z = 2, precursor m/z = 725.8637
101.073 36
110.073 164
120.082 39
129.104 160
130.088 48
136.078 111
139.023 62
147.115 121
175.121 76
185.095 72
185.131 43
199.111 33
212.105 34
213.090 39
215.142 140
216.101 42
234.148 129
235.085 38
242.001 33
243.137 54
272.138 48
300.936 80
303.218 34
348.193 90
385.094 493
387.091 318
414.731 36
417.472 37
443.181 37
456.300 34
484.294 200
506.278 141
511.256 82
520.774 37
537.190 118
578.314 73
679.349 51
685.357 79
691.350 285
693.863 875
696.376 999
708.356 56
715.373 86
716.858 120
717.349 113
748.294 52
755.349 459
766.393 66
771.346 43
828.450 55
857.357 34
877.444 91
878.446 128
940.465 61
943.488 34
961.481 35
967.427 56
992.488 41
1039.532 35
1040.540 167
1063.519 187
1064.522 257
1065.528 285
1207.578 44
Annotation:
- 129.104: y1-18
- 130.088: y1-17
- 136.078: Y immonium
- 147.115: y1
- 234.148: y2
- 272.138: b2
- 348.193: y3
- 456.300: a4
- 484.294: b4
- 511.256: y4
- 679.349: b6-17
- 691.350: y6-64
- 693.863: parent-64(2+)
- 696.376: b6
- 716.858: parent-18(2+)
- 717.349: parent-17(2+)
- 755.349: y6
- 940.465: b8
- 967.427: y8
- 1039.532: b9-64
Rank 1: RDVLPDPM[Oxidation]YNSK - 99%
Elemental formula: C62H99N17O21S; Monoisotopic mass: 1449.6922 Da; Share of listed intensity explained: 50%; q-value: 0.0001

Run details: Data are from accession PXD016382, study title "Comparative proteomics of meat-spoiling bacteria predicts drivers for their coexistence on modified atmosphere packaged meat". The sample: material: bacterial cells; medium: meat simulation medium; time: exponential growth phase. The digest was prepared with trypsin. Instrument and fragmentation method: Q Exactive HF-X, HCD.